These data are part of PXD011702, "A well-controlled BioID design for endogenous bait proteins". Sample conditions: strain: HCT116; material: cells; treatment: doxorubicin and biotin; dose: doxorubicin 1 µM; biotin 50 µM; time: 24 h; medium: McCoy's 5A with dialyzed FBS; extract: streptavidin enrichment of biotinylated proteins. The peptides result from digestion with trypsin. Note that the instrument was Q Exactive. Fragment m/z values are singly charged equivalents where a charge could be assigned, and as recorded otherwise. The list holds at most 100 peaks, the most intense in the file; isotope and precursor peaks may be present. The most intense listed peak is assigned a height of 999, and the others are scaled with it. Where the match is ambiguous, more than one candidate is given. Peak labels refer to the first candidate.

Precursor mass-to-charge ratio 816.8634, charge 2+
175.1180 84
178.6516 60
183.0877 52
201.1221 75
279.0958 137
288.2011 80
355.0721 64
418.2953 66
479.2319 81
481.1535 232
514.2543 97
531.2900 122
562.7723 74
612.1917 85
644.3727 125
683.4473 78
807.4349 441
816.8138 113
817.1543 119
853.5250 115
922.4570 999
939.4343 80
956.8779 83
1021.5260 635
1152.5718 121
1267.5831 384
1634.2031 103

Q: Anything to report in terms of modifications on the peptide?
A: No, none to report.

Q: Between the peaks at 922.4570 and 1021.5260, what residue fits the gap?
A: Measured gap 99.0690 versus residue mass 99.0684: a match to valine (V).

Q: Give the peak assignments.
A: 175.12 y1 +R | 288.20 y2 +L | 531.29 y4 +NE | 644.37 y5 +L | 807.43 y6 +Y | 922.46 y7 +D | 1021.53 y8 +V | 1152.57 y9 +M | 1267.58 y10 +D | 481.15 b4 | 612.19 b5 +M | 514.25 y4-NH3 | 279.10 DY internal

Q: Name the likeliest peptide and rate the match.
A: SDYDMVDYLNELR
Estimated probability: 99%

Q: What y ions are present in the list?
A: y1, y2, y4, y5, y6, y7, y8, y9 and y10.

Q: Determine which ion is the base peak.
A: The annotation at m/z 922.4570 is y7, which stands for the last 7 residues (DYLNELR), charge 1+.